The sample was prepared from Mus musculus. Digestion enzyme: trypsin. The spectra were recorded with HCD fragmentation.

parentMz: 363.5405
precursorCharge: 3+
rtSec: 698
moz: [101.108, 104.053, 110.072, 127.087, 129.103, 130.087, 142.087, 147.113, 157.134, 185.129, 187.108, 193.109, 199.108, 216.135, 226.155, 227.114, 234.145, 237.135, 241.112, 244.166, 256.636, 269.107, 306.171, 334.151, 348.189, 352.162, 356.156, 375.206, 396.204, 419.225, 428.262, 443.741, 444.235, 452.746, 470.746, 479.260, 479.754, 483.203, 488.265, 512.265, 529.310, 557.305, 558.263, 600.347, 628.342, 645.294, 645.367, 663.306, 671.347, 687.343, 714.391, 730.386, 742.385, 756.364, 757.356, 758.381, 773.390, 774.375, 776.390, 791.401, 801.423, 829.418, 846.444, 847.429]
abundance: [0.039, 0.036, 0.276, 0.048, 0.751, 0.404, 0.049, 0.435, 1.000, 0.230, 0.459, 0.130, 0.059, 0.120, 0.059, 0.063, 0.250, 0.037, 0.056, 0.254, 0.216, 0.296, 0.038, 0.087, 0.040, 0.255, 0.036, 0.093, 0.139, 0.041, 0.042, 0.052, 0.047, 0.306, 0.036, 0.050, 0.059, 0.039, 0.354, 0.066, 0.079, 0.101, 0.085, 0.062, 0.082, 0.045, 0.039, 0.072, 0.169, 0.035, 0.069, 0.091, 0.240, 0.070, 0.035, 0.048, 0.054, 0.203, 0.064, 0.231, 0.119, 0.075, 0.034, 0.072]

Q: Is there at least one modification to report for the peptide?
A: No.

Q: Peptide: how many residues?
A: Length: 10 residues.

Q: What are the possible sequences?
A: LAISREANSK
Conf.: 99%

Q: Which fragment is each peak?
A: {"101.108": "Imm-K", "129.103": "y1-H2O", "130.087": "y1-NH3", "147.113": "y1", "157.134": "a2", "185.129": "b2", "216.135": "y2-H2O", "234.145": "y2", "348.189": "y3", "396.204": "y7++", "419.225": "y4", "428.262": "internal AISR", "443.741": "y8-H2O++", "444.235": "y8-NH3++", "452.746": "y8++", "479.260": "y9-H2O++", "479.754": "y9-NH3++", "488.265": "y9++", "687.343": "y6-NH3", "773.390": "y7-H2O", "774.375": "y7-NH3", "791.401": "y7"}

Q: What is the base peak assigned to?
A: m/z 157.134 is a2: the first 2 residues (LA), charge 1+, minus CO.

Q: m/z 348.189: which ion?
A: m/z 348.189, ion y3, the last 3 residues (NSK), charge 1+.